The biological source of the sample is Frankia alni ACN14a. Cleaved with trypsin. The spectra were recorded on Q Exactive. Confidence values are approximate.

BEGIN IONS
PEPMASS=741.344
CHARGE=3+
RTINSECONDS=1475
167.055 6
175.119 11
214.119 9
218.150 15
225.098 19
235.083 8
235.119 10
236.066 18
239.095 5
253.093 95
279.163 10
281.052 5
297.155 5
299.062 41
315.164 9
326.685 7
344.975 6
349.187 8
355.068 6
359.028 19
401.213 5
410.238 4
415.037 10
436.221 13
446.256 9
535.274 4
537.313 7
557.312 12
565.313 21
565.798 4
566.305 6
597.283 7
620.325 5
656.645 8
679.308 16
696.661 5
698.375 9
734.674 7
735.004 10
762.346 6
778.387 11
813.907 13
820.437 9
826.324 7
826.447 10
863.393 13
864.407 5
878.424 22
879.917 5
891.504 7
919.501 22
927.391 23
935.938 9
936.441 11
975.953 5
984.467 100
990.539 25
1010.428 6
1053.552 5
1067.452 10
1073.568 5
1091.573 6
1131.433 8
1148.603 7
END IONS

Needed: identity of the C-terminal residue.
Lysine [K].

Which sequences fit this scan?
VNTIHPTGVATGM(ox)TM(ox)NESMAK
ID confidence: 99%

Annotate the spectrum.
990.539: b10+, 927.391: y8+, 919.501: b9+, 565.313: b5+, 679.308: y6+, 218.150: y2+, 436.221: y4+, 863.393: y8-CH4SO+, 1067.452: y10-CH4SO+, 315.164: b3+, 214.119: b2+, 820.437: b8+, 349.187: y3+, 1131.433: y10+, 537.313: a5+, 891.504: a9+, 1148.603: b12+, 566.305: b12-H2O++ isotope, 762.346: y7-CH4SO+, 1091.573: b11+, 1010.428: y9-CH4SO+, 297.155: b3-H2O+, 1073.568: b11-H2O+, 565.798: b12-H2O++, 410.238: b4-H2O+

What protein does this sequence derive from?
Dehydrogenase (FRAAL0356, Q0RTR6), residues 224 to 244.

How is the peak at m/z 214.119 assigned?
At m/z 214.119 the ion is b2+, which denotes the first 2 residues (VN), charge 1+.